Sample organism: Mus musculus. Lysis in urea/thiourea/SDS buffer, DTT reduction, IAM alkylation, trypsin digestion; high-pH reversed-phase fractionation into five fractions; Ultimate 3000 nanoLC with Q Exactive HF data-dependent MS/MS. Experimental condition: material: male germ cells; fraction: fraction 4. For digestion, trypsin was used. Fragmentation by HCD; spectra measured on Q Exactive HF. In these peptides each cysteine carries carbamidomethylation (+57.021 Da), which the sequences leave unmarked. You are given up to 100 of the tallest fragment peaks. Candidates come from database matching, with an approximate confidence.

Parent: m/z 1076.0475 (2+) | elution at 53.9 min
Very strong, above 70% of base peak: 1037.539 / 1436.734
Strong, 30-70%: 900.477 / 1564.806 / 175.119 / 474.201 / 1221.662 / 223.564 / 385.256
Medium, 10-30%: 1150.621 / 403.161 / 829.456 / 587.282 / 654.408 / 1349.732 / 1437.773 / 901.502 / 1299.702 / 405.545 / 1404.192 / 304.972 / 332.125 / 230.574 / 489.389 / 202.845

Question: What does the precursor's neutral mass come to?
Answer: Multiplying (m/z − 1.00728) by 2 gives a neutral mass of 2150.080 Da.

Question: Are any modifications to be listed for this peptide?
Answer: No, there is none to report.

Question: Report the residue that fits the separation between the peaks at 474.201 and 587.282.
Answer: A difference of 113.081 is observed; it matches leucine or isoleucine (L/I), residue mass 113.084.

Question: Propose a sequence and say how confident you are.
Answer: AAMEALQSQALHATSQQPLR
Confidence: confident, 99%

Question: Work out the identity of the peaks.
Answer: {"y1": 175.119, "y3": 385.256, "y7": 829.456, "y8": 900.477, "y9": 1037.539, "y10": 1150.621, "y11": 1221.662, "y12": 1349.732, "y13": 1436.734, "y14": 1564.806, "b4": 403.161, "b5": 474.201, "b6": 587.282, "int(AME)": 332.125}

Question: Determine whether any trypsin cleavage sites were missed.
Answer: The peptide contains none.